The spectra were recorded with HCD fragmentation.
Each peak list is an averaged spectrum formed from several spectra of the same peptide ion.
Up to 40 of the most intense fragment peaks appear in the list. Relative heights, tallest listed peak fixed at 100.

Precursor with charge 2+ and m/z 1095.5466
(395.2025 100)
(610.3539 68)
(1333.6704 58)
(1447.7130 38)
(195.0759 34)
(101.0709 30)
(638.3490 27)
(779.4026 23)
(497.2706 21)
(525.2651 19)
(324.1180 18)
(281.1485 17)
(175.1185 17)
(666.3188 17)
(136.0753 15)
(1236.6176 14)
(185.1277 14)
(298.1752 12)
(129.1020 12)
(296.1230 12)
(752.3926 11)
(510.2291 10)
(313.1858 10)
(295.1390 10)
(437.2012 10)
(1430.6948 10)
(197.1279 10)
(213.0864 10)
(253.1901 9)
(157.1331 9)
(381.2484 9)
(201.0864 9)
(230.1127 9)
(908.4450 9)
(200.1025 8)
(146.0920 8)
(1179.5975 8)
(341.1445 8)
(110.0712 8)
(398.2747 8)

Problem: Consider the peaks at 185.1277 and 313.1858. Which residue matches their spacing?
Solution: A gap of 128.0581 fits glutamine (Q), residue mass 128.0586.

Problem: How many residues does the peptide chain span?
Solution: Number of residues: 20.

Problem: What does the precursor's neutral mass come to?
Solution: It is 2189.079 Da, since (m/z − 1.00728) × 2 gives that value.

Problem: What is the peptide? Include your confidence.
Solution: LAQM(cam)EINPGGTLELGVDYGR
Match probability: 90%
Also possible: LAQME(cam)INPGGTLELGVDYGR (confidence 5%)
These differ only in where the modification sits.

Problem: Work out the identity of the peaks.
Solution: 175.1185 [y1]; 395.2025 [y3]; 510.2291 [y4]; 666.3188 [y6]; 779.4026 [y7]; 908.4450 [y8]; 1179.5975 [y11]; 1236.6176 [y12]; 1333.6704 [y13]; 1447.7130 [y14]; 185.1277 [b2]; 313.1858 [b3]; 1430.6948 [y14-NH3]; 157.1331 [a2]; 200.1025 [int(AQ)]; 101.0709 [Imm-Q]; 136.0753 [Imm-Y]

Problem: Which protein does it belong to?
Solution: Maltoporin (lamB, P02943), residues 201 to 220.

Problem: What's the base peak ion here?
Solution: That peak, m/z 395.2025, is y3: the last 3 residues (YGR), charge 1+.

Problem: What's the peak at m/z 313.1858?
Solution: m/z 313.1858 = b3; the first 3 residues (LAQ), charge 1+.